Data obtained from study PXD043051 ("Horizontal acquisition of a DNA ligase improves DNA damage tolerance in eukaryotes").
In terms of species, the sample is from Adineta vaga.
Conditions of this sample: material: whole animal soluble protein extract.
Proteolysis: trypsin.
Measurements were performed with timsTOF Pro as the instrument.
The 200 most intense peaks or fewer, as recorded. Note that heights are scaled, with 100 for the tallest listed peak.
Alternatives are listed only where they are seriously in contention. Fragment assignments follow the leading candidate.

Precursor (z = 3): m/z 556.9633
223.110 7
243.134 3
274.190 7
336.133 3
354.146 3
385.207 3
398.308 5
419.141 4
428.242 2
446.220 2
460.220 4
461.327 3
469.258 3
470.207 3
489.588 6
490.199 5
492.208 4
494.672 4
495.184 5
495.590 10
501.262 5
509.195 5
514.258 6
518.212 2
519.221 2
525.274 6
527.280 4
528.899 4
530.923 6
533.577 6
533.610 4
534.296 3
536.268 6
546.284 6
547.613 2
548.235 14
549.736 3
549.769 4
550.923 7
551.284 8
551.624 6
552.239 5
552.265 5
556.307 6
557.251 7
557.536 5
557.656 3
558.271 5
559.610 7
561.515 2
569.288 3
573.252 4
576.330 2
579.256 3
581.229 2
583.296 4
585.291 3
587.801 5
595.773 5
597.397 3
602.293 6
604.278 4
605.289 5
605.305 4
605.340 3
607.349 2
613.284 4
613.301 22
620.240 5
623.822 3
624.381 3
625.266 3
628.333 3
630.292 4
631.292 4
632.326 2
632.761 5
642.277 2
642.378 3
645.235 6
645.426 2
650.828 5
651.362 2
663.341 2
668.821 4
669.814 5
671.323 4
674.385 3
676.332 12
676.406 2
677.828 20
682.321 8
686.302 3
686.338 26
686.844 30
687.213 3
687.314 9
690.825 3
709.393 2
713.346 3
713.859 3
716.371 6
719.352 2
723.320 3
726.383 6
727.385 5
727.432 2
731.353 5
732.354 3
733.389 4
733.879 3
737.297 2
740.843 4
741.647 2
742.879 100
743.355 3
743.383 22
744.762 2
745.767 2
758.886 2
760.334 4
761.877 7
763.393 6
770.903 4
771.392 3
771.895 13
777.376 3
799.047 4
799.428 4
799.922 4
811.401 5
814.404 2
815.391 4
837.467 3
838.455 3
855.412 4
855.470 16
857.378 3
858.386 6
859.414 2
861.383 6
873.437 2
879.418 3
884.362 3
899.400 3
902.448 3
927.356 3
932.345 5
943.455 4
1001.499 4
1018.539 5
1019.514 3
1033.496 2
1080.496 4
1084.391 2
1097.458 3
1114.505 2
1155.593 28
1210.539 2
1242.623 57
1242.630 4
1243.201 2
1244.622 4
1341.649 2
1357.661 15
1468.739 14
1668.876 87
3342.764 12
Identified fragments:
  855.470 y7
  428.242 y7^2
  1018.539 y8 +Y
  1155.593 y9 +H
  1242.623 y10 +S
  686.338 y11^2 +E
  742.879 y12^2 +L
  495.590 y12^3
  799.428 y13^2 +L
  814.404 b7
  943.455 b8 +E
  605.289 b10^2 +EH
  709.393 y6-17
  837.467 y7-18
  1001.499 y8-17
  501.262 y8-17^2
  569.288 y9-18^2
  613.301 y10-17^2
  677.828 y11-17^2
  733.879 y12-18^2
  551.284 precursor-17^3
  1668.876 precursor
  551.624 precursor-17^3 M+1
  686.844 y11^2 M+1
  743.383 y12^2 M+1
Best hit: ALLESHYEEHKGKK
P(correct): 0.65
Runners-up: AILESHYEEHKGKK (0.35)
The I/L forms fit the peaks equally well.